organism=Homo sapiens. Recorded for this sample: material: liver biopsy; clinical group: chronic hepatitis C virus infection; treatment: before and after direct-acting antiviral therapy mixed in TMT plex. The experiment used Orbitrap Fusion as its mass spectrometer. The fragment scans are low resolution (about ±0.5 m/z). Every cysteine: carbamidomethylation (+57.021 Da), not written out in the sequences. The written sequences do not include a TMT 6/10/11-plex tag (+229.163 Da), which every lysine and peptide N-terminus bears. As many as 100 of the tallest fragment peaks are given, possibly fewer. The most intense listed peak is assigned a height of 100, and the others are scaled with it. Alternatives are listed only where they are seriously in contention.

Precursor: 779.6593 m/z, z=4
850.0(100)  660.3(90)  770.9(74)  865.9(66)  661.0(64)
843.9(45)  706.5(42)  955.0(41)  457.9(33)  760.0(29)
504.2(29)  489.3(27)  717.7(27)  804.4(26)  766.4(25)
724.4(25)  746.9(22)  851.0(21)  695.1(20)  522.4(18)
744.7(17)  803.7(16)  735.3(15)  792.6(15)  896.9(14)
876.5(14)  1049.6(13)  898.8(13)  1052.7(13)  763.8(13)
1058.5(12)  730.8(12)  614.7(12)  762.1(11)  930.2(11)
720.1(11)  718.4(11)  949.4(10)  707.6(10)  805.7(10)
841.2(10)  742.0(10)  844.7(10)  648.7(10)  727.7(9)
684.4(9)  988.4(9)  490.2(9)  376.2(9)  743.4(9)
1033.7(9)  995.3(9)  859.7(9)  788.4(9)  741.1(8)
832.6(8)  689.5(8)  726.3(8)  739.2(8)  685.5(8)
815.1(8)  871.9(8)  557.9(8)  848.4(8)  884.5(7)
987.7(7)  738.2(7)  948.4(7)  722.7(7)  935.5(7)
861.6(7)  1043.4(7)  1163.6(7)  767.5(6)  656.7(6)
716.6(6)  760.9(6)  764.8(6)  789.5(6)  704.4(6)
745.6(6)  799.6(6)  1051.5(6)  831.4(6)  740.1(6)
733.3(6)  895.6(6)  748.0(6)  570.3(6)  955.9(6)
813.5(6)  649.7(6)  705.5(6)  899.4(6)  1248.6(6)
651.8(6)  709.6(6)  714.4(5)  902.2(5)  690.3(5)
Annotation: y(1) = 376.2, b(4)²⁺ = 457.9, y(2) = 489.3, y(2) 13C = 490.2, b(5)²⁺ = 522.4, b(7)²⁺ = 614.7, y(9)²⁺ = 660.3, b(9)-H3PO4²⁺ = 706.5, y(5) = 788.4, b(11)-H3PO4²⁺ = 792.6, b(3) = 799.6, y(12)²⁺ = 804.4, b(19)-H3PO4³⁺ = 843.9, b(12)-H3PO4²⁺ = 850.0, y(13)²⁺ = 861.6, y(6) = 935.5, b(14)²⁺ = 1033.7, y(17)-H3PO4²⁺ = 1052.7
Top candidate: VIKDEALS[Phospho]DGDDLRDFPSDLK - near certain
Elemental formula: C125[13C]12H223N29[15N]3O47P
Matched intensity: 31%
Species: Homo sapiens
Neutral mass: 3114.608 Da
Order not shown by the fragments: V1-K3, A6-L7, G10-D12, L13-R14, P17-D19